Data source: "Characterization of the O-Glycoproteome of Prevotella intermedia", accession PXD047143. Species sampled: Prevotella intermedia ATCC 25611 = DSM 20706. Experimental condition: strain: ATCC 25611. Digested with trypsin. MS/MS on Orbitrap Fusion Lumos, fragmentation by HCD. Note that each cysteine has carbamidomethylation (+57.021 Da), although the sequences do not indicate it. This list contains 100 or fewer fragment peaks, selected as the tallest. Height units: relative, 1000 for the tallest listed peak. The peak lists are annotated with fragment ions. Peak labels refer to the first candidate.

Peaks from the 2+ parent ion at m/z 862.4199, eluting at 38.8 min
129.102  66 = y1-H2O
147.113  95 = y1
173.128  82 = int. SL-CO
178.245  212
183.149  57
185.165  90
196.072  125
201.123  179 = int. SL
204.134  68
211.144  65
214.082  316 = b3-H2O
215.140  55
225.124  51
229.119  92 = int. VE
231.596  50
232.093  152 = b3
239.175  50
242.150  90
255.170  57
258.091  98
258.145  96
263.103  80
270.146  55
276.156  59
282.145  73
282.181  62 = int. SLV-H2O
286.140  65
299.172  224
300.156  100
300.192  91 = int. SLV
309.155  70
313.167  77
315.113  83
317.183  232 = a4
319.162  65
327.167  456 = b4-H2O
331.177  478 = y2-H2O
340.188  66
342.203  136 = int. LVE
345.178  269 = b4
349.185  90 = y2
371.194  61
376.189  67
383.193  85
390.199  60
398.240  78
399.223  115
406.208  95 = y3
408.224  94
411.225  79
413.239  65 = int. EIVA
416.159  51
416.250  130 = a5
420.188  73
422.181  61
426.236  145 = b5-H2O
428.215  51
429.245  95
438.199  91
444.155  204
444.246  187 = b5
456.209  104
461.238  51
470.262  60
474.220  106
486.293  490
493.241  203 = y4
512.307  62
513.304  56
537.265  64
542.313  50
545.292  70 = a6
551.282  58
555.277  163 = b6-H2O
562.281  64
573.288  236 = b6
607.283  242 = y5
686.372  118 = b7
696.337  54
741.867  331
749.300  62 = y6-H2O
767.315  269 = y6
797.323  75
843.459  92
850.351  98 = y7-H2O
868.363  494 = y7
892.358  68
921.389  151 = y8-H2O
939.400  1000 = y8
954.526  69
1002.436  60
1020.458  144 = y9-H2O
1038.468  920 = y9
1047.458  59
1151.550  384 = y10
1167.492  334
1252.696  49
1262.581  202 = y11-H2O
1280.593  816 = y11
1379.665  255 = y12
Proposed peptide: GSSLVEIVATCNSGW(ox)K
Assignment confidence: 0.90
Mods: oxidation on W15
Theoretical neutral mass: 1722.8247 Da
Mass error: +0.3 ppm
Bonds covered: 13 of 15
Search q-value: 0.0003
Residues whose order the peaks leave open: G1-S3